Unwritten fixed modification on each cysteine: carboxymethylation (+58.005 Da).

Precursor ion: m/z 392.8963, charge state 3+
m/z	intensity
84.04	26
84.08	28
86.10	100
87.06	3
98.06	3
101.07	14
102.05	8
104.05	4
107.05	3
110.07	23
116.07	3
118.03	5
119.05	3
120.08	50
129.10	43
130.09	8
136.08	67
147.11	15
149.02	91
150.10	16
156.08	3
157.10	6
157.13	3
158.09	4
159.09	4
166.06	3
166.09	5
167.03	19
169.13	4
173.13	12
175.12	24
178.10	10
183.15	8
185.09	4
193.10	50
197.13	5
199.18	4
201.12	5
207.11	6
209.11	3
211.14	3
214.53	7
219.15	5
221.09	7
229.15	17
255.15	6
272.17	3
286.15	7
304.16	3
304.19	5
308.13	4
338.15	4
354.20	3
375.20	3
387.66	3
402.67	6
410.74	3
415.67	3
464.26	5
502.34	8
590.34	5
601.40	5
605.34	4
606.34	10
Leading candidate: KLAAGHELQPL (confidence 35%); or another sequence or form (confidence 65%)
Measured neutral mass: 1175.667 Da
Fragment assignments: 84.04: E-18 immonium, 84.08: K-17 immonium, 86.10: L/I immonium, 101.07: Q immonium, 102.05: E immonium, 110.07: H immonium, 211.14: y2-18, 229.15: y2, 354.20: b7^2, 410.74: b8^2

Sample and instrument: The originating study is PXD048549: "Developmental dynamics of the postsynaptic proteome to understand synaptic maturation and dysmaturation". The study covers Callithrix jacchus and Mus musculus. Postsynaptic density purified by differential and sucrose gradient centrifugation; reduction, carboxymethylation, desalting, trypsin digestion; nano-LC C18 250 min gradient on Q Exactive HF-X, positive mode, top-10 data-dependent acquisition, label-free quantification. Recorded for this sample: health: normal; time: adult; extract: postsynaptic density fraction. Protein cleavage by trypsin. Which instrument and fragmentation? Q Exactive HF-X and HCD.